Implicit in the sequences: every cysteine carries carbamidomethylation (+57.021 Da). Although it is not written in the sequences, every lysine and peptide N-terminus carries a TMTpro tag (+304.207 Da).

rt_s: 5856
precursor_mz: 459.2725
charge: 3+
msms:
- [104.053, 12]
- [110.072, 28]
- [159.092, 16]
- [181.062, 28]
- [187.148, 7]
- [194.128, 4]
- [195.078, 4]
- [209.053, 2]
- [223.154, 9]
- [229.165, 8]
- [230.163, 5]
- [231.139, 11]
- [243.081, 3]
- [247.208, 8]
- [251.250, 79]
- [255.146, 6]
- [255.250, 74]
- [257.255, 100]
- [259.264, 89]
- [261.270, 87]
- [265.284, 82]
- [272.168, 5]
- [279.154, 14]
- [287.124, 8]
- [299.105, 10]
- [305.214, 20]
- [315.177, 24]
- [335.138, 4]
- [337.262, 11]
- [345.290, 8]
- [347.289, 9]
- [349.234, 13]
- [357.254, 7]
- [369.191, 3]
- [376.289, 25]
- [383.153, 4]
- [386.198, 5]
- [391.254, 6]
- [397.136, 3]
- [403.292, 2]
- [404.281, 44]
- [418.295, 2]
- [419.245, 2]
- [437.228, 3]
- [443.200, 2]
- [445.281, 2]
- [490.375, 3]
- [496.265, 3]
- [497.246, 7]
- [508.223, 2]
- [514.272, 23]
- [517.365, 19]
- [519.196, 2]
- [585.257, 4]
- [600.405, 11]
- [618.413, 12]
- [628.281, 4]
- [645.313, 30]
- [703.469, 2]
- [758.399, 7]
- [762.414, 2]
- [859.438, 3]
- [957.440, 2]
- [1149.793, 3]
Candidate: VITIMQNPR 0.99
PTMs: only the fixed ones
Chemical formula: C54[13C]7H107N15[15N]2O16S
Calculated mass: 1374.7978 Da
Error: -1.5 ppm
Cleavages seen: 6 of 8
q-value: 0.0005
Peaks accounted for: imm(M) at 104.053 | y2-NH3 at 255.146 | y2 at 272.168 | whole tag at 305.214 | y3-NH3 at 369.191 | a1 at 376.289 | b1 at 404.281 | y4-H2O at 496.265 | y4-NH3 at 497.246 | y4 at 514.272 | b2 at 517.365 | b3-H2O at 600.405 | b3 at 618.413 | y5-NH3 at 628.281 | y5 at 645.313 | y6 at 758.399 | y7 at 859.438

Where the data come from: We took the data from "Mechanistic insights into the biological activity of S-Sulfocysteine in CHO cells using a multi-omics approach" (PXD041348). The sample was sourced from Cricetulus griseus. The sample: run type: fraction series; strain: CHO-K1 GS; material: cells; extract: tryptic peptides, high pH reversed-phase fraction; fraction: fraction 4. Cleaved with trypsin. Note that the instrument was timsTOF Pro.